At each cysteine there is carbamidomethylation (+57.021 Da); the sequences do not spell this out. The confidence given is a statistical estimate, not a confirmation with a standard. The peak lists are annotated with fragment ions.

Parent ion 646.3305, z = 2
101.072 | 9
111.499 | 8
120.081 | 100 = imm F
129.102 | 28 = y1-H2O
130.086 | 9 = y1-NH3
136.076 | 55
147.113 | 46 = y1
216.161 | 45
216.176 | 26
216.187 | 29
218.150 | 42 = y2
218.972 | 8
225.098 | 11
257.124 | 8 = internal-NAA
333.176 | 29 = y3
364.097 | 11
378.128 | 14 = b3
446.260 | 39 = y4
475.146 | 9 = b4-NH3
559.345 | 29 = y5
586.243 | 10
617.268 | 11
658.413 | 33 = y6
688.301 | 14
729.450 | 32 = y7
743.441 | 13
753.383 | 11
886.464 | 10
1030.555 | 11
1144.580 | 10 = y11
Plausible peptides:
* FDDNAAVIIDAK (almost certain, 99%)
Mods: none; Elemental formula: C57H90N14O20; Monoisotopic mass: 1290.6456 Da; Error: +0.7 ppm; Explained intensity: 60%; Bond coverage: 9 of 11; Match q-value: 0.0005; Protein: Large ribosomal subunit protein uL14 (rplN, B9L6M3); Stretches of unproven order: N4-A5

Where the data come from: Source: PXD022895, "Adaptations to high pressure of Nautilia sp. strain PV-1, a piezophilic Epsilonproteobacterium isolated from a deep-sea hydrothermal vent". The sample was obtained from Nautilia sp. PV-1. Sample details: strain: PV-1; material: cells; genome: NZ_CP026530. The protease used was trypsin. Tandem mass spectra were obtained on Q Exactive HF.